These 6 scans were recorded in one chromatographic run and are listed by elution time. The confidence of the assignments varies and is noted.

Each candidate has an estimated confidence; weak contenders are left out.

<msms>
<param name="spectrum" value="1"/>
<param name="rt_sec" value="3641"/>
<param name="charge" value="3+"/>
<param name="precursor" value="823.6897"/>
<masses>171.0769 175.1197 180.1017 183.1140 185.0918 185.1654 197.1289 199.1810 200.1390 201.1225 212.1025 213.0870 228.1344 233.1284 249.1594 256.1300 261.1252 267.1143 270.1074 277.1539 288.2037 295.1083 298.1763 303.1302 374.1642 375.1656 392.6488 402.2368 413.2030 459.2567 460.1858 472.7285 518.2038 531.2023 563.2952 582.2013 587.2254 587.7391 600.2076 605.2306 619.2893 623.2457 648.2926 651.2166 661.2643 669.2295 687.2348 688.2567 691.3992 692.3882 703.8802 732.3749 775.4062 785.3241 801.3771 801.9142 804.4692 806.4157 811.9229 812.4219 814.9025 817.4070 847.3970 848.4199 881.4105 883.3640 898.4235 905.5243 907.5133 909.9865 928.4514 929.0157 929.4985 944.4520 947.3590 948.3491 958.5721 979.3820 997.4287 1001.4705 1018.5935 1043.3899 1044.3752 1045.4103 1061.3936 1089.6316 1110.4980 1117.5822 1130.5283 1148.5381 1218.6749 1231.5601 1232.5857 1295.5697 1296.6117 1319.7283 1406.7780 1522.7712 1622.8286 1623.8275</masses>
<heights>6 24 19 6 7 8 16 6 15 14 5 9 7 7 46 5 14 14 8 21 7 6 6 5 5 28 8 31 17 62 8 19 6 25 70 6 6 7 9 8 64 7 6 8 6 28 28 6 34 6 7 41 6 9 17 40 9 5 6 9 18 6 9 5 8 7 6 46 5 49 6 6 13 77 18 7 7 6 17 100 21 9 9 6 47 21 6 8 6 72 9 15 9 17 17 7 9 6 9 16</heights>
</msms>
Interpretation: EM(+15.99)HGESPYNIM(+15.99)FGPDIC(+57.02)GPGTK
Match probability: 0.99
Explained intensity: 50%
Organism: Dreissena polymorpha
Residues whose order the peaks leave open: E1-E5, P19-K22
Fragment annotation:
int SP: 185.0918
int NI-28: 200.1390
int GPG: 212.1025
b2-64: 213.0870
int NI: 228.1344
int PY-28: 233.1284
int PGT: 256.1300
int PY: 261.1252
int M(+15.99)F-28: 267.1143
int GPD: 270.1074
int M(+15.99)F: 295.1083
int PYN: 375.1656
b7^2: 392.6488
y4: 402.2368
y5: 459.2567
y9^2: 472.7285
b9^2: 531.2023
b5-18: 582.2013
b10^2: 587.7391
b5: 600.2076
y6: 619.2893
b6-64: 623.2457
y12^2: 648.2926
b11^2: 661.2643
b6-18: 669.2295
b6: 687.2348
y7: 732.3749
y8: 847.3970
y9: 944.4520
b8: 947.3590
y10: 1001.4705
b9-18: 1043.3899
b9-17: 1044.3752
b9: 1061.3936
y11-18: 1130.5283
y11: 1148.5381
y12: 1295.5697

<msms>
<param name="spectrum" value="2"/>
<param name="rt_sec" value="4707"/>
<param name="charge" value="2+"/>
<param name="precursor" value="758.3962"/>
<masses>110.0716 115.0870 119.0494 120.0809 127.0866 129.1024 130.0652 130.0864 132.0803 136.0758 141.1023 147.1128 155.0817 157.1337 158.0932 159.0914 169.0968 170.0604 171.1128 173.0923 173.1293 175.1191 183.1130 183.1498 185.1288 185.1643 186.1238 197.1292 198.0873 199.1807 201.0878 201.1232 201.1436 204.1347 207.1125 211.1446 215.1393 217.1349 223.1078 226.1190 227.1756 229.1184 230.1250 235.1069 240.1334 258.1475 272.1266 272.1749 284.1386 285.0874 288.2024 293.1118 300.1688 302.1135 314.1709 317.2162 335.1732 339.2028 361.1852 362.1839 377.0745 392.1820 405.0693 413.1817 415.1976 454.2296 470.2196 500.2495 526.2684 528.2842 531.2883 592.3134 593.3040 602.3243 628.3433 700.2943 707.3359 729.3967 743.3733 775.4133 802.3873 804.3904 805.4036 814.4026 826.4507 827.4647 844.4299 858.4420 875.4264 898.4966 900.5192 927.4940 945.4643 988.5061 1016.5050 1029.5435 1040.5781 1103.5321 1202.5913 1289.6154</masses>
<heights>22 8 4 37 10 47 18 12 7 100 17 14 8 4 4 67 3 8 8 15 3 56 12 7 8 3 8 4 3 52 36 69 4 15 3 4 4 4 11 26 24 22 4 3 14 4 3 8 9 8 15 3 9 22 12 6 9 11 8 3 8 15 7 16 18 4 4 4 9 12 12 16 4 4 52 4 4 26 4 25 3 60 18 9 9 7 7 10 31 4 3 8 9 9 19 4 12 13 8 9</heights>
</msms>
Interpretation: IIWDIAPDSGLMGK
Match probability: 0.99
Explained intensity: 29%
Organism: Dreissena polymorpha
Residues whose order the peaks leave open: S9-L11
Fragment annotation:
y1-18: 129.1024
y1-17: 130.0864
y1: 147.1128
imm W: 159.0914
y2-18: 186.1238
a2: 199.1807
y2: 204.1347
b2: 227.1756
y3: 335.1732
int IWD: 415.1976
int PDSGL: 470.2196
b4: 528.2842
y6: 592.3134
y7: 707.3359
y8: 804.3904
y9: 875.4264
y10: 988.5061
y11: 1103.5321
y12: 1289.6154

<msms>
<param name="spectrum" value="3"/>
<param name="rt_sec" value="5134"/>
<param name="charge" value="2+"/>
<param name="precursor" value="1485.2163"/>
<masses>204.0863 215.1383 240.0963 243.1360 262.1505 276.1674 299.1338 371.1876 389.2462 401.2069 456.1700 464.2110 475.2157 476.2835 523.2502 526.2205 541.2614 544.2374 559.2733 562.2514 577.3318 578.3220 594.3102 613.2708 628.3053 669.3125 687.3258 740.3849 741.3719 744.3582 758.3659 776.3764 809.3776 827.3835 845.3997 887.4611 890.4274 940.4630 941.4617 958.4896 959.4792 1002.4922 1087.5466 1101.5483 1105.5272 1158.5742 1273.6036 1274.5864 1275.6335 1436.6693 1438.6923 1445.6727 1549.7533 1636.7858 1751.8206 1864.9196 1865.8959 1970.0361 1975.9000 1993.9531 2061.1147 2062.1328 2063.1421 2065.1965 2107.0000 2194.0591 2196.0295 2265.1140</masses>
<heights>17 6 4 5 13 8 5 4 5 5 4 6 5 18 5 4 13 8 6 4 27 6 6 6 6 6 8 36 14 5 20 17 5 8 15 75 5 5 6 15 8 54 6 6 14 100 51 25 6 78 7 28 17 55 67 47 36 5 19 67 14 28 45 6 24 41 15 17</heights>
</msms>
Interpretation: TISSSTQASIELDSLYDGVDFYTSITR
Match probability: 0.50
Alternatives: TLSSSTQASIEIDSLYDGVDFYTSITR (0.50)
The I/L forms fit the peaks equally well.
Fragment annotation under the best match:
b2: 215.1383
int IE: 243.1360
y2: 276.1674
b4-18: 371.1876
y3: 389.2462
y4: 476.2835
b6-18: 559.2733
y5: 577.3318
b7-18: 687.3258
y6: 740.3849
b8-18: 758.3659
b8: 776.3764
b9-18: 845.3997
y7: 887.4611
b10-18: 958.4896
b10-17: 959.4792
y8: 1002.4922
b11-18: 1087.5466
y9: 1101.5483
b11: 1105.5272
y10: 1158.5742
y11: 1273.6036
y12: 1436.6693
y13: 1549.7533
y14: 1636.7858
y15: 1751.8206
y16: 1864.9196
y17-18: 1975.9000
y17: 1993.9531
y18: 2107.0000
y19: 2194.0591
y20: 2265.1140

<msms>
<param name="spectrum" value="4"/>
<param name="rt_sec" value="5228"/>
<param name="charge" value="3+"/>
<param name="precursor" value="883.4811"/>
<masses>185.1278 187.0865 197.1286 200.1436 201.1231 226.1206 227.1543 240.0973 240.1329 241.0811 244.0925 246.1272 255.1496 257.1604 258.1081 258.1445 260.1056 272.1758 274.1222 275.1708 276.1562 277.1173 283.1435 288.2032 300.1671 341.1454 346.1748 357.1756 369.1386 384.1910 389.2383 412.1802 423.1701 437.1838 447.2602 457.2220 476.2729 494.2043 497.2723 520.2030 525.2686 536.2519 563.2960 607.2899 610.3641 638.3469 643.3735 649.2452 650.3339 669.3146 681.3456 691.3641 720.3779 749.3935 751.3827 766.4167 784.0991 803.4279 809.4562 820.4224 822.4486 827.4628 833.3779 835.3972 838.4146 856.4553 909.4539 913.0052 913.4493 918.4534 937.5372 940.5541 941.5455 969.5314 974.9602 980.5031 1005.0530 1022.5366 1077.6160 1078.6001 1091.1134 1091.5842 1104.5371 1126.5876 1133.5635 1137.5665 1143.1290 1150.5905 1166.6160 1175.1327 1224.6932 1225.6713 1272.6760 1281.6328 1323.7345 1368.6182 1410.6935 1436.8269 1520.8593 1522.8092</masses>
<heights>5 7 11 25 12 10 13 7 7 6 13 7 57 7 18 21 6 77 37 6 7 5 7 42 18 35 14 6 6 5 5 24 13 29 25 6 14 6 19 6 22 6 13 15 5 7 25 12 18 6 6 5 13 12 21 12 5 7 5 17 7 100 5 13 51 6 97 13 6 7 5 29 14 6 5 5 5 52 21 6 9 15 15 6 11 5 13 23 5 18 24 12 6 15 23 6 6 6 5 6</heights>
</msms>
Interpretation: WLPAGDALLQM(+15.99)IVFHLPSPVTAQK
Match probability: 0.99
Explained intensity: 37%
Organism: Dreissena polymorpha
Residues whose order the peaks leave open: W1-L2, A4-D6, Q10-M11, P17-S18, P19-V20, T21-A22, Q23-K24
Fragment annotation:
int AGD: 244.0925
y2-18: 257.1604
y2-17: 258.1445
a2: 272.1758
y2: 275.1708
b2: 300.1671
int PAGD: 341.1454
int GDAL: 357.1756
int PAGDA: 412.1802
y4: 447.2602
int PVTAQ: 497.2723
int PAGDAL: 525.2686
y6: 643.3735
y8-18: 809.4562
y8: 827.4628
y15^2: 856.4553
y16^2: 913.0052
y9: 940.5541
y17^2: 969.5314
y18^2: 1005.0530
y10: 1077.6160
y21^2: 1126.5876
b21-18^2: 1143.1290
y22-17^2: 1166.6160
y22^2: 1175.1327
y11: 1224.6932
y12: 1323.7345
y13: 1436.8269
Likely also present: LC(+57.02)YVALDFEQEMQIASTSSSLEK, charge 3, m/z 883.75; its peaks: b2 274.1222, y2 276.1562, y3 389.2383, b3 437.1838, y4 476.2729, b4 536.2519, b5 607.2899, y6 650.3339, b6 720.3779, y7 751.3827, b7 835.3972, y8 838.4146, y9 909.4539, y10 1022.5366, y11 1150.5905, y12 1281.6328, b11 1368.6182

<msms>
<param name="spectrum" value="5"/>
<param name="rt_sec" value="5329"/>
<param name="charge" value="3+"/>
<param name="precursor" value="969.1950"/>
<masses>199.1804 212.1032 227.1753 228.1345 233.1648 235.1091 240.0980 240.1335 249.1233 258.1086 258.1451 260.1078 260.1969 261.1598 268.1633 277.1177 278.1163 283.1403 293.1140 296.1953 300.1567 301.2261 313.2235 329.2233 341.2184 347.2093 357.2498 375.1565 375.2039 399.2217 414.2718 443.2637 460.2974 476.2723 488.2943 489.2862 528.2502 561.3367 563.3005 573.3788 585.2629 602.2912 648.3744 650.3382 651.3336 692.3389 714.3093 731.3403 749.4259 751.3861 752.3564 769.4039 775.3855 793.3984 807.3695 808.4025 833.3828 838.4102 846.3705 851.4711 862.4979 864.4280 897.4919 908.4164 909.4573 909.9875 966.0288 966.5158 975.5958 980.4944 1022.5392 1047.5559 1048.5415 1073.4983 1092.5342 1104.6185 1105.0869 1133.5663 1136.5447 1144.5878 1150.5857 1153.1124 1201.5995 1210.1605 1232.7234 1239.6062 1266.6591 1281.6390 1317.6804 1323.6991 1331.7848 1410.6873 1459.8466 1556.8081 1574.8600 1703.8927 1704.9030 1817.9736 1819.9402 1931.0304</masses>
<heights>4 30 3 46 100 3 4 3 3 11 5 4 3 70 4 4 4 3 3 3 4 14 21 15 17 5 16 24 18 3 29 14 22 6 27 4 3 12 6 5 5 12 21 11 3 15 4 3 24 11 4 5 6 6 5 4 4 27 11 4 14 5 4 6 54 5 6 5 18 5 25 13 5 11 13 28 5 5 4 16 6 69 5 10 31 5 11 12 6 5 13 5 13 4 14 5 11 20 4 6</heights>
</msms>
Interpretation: IFIGGLPNYLNEDQVKELLTSFGPLK
Match probability: 0.99
Explained intensity: 59%
Organism: Dreissena polymorpha
Residues whose order the peaks leave open: I1-F2, P7-N8, L25-K26
Fragment annotation:
int LL-28: 199.1804
int PN: 212.1032
int LL: 227.1753
int LN: 228.1345
a2: 233.1648
int SF: 235.1091
y2: 260.1969
b2: 261.1598
int GLP: 268.1633
int IGGL: 341.2184
y3: 357.2498
int FIGG: 375.2039
y4: 414.2718
b5: 488.2943
y5: 561.3367
int PNYLN: 602.2912
y6: 648.3744
int PNYLNE: 731.3403
y7: 749.4259
y8: 862.4979
y17^2: 966.0288
y9: 975.5958
b18^2: 1022.5392
y18^2: 1047.5559
y10: 1104.6185
y20-17^2: 1144.5878
y20^2: 1153.1124
y11: 1232.7234
y23^2: 1266.6591
b24^2: 1323.6991
y12: 1331.7848
y13: 1459.8466
y14: 1574.8600
y15: 1703.8927
y16: 1817.9736
y17: 1931.0304
Likely also present: EKLC(+57.02)YVALDFEQEMQIASTSSSLEK, charge 3, m/z 969.46; its peaks: b2 258.1451, y4 476.2723, y5 563.3005, y6 650.3382, y7 751.3861, y8 838.4102, b7 864.4280, y9 909.4573, b9 1092.5342, b10 1239.6062, y12 1281.6390

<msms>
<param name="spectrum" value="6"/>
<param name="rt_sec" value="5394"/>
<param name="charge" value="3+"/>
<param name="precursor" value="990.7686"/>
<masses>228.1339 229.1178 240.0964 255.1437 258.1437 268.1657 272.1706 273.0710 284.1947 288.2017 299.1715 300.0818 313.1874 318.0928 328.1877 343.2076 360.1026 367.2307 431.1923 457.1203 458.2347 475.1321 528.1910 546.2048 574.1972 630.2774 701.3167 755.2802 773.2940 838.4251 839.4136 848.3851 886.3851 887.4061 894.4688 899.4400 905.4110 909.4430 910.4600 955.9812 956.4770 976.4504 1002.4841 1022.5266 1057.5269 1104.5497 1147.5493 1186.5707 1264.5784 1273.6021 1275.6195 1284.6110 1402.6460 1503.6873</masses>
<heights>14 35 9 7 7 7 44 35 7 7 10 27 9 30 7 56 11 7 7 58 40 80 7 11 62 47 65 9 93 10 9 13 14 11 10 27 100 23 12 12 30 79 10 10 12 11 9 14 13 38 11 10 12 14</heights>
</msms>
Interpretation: C(+57.02)DDSDVAALVVDNGSGMC(+57.02)KAGFAGDDAPR
Match probability: 0.90
Explained intensity: 42%
Organism: Dreissena polymorpha
Residues whose order the peaks leave open: C1-M17, G24-D25, P28-R29
Fragment annotation:
y2-17: 255.1437
y2: 272.1706
int ALV: 284.1947
int DDS-18: 300.0818
int DDS: 318.0928
y3: 343.2076
y4: 458.2347
y6: 630.2774
y7: 701.3167
y8: 848.3851
y9-18: 887.4061
y9: 905.4110
y10: 976.4504
y11: 1104.5497
y12: 1264.5784

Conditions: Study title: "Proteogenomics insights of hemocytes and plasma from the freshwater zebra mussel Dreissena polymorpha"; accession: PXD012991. The sample analysed here came from Dreissena polymorpha. Proteogenomic study of zebra mussel hemolymph combining RNA-seq-derived protein databases with shotgun proteomics to discover immune proteins in hemocytes and plasma. Four hemolymph-derived protein samples were analysed. Proteolysis: trypsin. The spectra were recorded on Q Exactive.